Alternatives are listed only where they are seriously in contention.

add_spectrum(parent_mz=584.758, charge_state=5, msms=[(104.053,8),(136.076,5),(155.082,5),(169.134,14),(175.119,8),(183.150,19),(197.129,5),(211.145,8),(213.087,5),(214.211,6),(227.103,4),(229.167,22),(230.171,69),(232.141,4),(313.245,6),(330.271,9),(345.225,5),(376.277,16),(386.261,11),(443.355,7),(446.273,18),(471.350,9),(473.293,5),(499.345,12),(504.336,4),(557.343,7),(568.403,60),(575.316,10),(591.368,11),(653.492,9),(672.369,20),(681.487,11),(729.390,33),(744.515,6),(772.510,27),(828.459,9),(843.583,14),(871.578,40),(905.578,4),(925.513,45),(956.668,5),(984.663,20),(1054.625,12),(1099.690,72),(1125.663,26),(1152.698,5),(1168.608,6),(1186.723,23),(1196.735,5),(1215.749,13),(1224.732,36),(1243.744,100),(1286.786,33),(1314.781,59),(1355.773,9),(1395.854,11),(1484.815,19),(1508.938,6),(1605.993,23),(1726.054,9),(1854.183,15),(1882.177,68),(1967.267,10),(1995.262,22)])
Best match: (tmt)-GQK(tmt)VLDSGAPIK(tmt)IPVGPETLGR
How sure: confident, 99%
Competing matches: none found
Chemical formula: C123[13C]12H230N31[15N]3O36; Monoisotopic mass: 2918.7526 Da; Source protein: ATP synthase F(1) complex subunit beta, mitochondrial (ATP5F1B, P06576); Taxon: Homo sapiens; Stretches of unproven order: G1-K3
Matched peaks: int. GP at 155.08, int. PV-CO at 169.13, y(1) at 175.12, int. PI-CO at 183.15, int. PV at 197.13, int. PI at 211.15, int. PE at 227.10, whole tag at 230.17, y(2) at 232.14, y(3) at 345.23, int. IK(tmt)-CO at 443.36, y(4) at 446.27, int. IK(tmt) at 471.35, int. PIK(tmt) at 568.40, y(5) at 575.32, y(6) at 672.37, int. PIK(tmt)I at 681.49, y(7) at 729.39, a(3) at 744.52, b(3) at 772.51, y(8) at 828.46, a(4) at 843.58, b(4) at 871.58, y(9) at 925.51, a(5) at 956.67, b(5) at 984.66, b(6) at 1099.69, b(7) at 1186.72, a(8) at 1215.75, b(8) at 1243.74, a(9) at 1286.79, b(9) at 1314.78, y(11) at 1395.85, y(12) at 1508.94, y(13) at 1605.99, a(12) at 1854.18, b(12) at 1882.18, a(13) at 1967.27, b(13) at 1995.26

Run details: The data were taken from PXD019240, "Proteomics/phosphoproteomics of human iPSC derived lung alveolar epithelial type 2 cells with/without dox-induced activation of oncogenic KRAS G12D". Organism of origin: Homo sapiens. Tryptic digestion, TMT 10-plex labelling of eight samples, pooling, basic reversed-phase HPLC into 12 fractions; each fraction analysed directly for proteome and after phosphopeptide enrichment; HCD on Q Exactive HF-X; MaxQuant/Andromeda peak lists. Experimental condition: strain: iPSC line with NKX2-1 GFP and SFTPC tdTomato reporters; material: iPSC-derived alveolar epithelial type 2 cells; genotype: doxycycline-inducible KRAS G12D in AAVS1; extract: whole proteome; tmt mix: doxycycline vs vehicle. The proteins underwent trypsin digestion. The instrument was Q Exactive HF-X. Charge deconvolution was applied to those fragments whose charge was readable.